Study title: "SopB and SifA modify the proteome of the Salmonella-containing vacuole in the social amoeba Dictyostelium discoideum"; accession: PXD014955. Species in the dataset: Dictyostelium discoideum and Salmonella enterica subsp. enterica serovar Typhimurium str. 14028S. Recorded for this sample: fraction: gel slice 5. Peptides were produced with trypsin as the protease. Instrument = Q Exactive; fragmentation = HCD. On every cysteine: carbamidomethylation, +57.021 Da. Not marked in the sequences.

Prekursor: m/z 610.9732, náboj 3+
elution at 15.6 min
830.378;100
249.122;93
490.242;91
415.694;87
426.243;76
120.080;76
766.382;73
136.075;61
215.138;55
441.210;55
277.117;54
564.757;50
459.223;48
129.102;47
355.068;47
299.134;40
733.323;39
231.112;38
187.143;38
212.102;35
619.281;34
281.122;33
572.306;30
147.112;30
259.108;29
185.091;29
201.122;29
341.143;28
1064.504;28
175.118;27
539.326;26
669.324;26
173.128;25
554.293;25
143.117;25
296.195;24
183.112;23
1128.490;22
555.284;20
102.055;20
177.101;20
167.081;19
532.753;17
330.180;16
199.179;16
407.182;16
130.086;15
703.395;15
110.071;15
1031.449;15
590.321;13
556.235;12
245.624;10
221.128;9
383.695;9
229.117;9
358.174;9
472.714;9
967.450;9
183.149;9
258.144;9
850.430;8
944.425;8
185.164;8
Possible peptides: {"EFVTLLPSNPNEPAM[+15.9949]R": 0.99}
Molecular formula: C80H127N21O26S
Theoretical neutral mass: 1829.8982 Da
Matched intensity: 75%
Bonds covered: 10 of 15
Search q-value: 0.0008
Protein: Propionyl-CoA carboxylase beta chain, mitochondrial (pccB, Q8T131)
Location: 288-303
Protein's organism: Dictyostelium discoideum
Peak identities: 175.118 -> y1, 490.242 -> y4, 245.624 -> y4++, 619.281 -> y5, 733.323 -> y6, 830.378 -> y7, 415.694 -> y7++, 944.425 -> y8, 472.714 -> y8++, 1031.449 -> y9, 1128.490 -> y10, 564.757 -> y10++, 277.117 -> b2, 590.321 -> b5, 703.395 -> b6, 426.243 -> y4-CH4SO, 555.284 -> y5-CH4SO, 766.382 -> y7-CH4SO, 383.695 -> y7-CH4SO++, 407.182 -> y7-NH3++, 967.450 -> y9-CH4SO, 1064.504 -> y10-CH4SO, 532.753 -> y10-CH4SO++, 556.235 -> y10-NH3++, 669.324 -> y12-NH3++, 259.108 -> b2-H2O, 358.174 -> b3-H2O, 459.223 -> b4-H2O, 572.306 -> b5-H2O, 102.055 -> a1, 249.122 -> a2, 167.081 -> int PS-H2O, 173.128 -> int VT-CO, 183.112 -> int VT-H2O, 185.091 -> int PS, 187.143 -> int TL-CO, 201.122 -> int VT, 212.102 -> int NP, 215.138 -> int TL, 281.122 -> int PSN-H2O, 299.134 -> int PSN, 341.143 -> int PNE, 120.080 -> Imm-F